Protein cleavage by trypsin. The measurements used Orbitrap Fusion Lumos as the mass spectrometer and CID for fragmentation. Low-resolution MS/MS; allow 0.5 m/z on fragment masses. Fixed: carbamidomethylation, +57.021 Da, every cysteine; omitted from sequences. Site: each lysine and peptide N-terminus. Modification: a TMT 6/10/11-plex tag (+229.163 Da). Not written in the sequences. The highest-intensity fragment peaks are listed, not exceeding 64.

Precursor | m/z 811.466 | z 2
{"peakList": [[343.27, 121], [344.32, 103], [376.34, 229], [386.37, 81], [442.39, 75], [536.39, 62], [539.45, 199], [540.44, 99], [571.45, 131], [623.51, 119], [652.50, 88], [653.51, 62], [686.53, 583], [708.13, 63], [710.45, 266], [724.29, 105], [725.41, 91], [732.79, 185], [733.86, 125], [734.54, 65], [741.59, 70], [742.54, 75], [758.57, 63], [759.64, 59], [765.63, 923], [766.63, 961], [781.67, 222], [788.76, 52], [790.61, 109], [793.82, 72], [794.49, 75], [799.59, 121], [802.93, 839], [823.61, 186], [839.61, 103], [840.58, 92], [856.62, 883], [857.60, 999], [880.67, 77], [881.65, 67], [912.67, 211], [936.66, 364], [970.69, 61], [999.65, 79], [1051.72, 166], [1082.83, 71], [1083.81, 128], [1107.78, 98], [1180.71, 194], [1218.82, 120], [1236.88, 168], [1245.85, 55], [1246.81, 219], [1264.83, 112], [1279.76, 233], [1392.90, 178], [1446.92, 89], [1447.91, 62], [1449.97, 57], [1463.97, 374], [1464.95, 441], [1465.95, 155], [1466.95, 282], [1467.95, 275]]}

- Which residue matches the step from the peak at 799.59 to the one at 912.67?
  The residue mass of leucine or isoleucine (L/I) is 113.08, which matches the gap of 113.08.

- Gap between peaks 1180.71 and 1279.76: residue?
  Subtraction gives 99.05, which matches the residue mass of valine (V) (99.07).

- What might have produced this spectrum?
  LVEDILSSCK, confident

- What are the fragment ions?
  y1 (376.34), y2 (536.39), y3 (623.51), y4 (710.45), y5 (823.61), y6 (936.66), y7 (1051.72), y8 (1180.71), y9 (1279.76), b1 (343.27), b2 (442.39), b3 (571.45), b4 (686.53), b5 (799.59), b6 (912.67), b7 (999.65), b9 (1246.81), b5-H2O (781.67), parent-H2O(2+) (802.93)

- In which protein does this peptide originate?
  Maternal embryonic leucine zipper kinase (MELK, Q14680), residues 641 to 650.

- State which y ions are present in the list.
  y1, y2, y3, y4, y5, y6, y7, y8 and y9.

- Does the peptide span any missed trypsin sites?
  None.